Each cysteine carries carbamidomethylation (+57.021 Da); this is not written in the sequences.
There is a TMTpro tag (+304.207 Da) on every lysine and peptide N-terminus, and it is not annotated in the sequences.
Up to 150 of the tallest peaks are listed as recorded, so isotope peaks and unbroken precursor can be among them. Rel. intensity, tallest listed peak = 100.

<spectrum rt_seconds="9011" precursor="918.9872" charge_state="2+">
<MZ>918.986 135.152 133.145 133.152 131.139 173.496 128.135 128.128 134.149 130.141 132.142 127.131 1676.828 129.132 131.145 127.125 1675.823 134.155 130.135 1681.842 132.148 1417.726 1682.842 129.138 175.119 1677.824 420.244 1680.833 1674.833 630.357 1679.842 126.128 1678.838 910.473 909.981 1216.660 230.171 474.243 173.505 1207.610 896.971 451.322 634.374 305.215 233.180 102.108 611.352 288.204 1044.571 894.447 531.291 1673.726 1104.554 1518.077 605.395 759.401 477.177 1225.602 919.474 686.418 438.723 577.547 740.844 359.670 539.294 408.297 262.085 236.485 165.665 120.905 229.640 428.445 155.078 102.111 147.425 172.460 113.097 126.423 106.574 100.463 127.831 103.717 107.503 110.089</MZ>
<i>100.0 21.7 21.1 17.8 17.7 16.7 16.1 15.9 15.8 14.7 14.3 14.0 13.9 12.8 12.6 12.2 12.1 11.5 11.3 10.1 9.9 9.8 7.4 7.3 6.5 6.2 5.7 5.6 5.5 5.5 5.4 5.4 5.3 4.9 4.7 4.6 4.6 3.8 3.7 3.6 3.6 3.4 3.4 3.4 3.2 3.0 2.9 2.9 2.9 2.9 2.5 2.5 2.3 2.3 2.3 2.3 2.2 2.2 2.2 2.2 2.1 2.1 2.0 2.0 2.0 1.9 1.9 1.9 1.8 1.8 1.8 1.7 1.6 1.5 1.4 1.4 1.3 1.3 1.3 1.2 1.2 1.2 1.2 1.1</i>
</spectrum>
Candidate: DNSTATALEVVAGER
ID confidence: confident, 99%
Theoretical neutral mass: 1835.9550 Da
Precursor error: +2.7 ppm
Protein: Structural maintenance of chromosomes protein 2 (Smc2, Q8CG48)
Residues: 534-548
Protein's organism: Mus musculus
Neutral mass: 1835.960 Da
Order not shown by the fragments: N2-S3, T4-A5, A7-L8, V11-E14
Annotation: 126.128 -> tag reporter | 127.125 -> tag reporter | 127.131 -> tag reporter | 128.128 -> tag reporter | 128.135 -> tag reporter | 129.132 -> tag reporter | 129.138 -> tag reporter | 130.135 -> tag reporter | 130.141 -> tag reporter | 131.139 -> tag reporter | 131.145 -> tag reporter | 132.142 -> tag reporter | 132.148 -> tag reporter | 133.145 -> tag reporter | 133.152 -> tag reporter | 134.149 -> tag reporter | 134.155 -> tag reporter | 135.152 -> tag reporter | 175.119 -> y1 | 305.215 -> tag ion | 420.244 -> b1 | 531.291 -> y5 | 630.357 -> y6 | 759.401 -> y7 | 894.447 -> b6 | 909.981 -> precursor-H2O^2 | 918.986 -> precursor^2 | 1044.571 -> y10 | 1207.610 -> b9 | 1216.660 -> y12 | 1417.726 -> y14

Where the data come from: The sample was obtained from Mus musculus. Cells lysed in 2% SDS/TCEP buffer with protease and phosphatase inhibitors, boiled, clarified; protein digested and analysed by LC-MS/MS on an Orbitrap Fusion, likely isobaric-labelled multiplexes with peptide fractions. Cleaved with trypsin. Spectra were acquired by HCD fragmentation; the instrument was Orbitrap Fusion.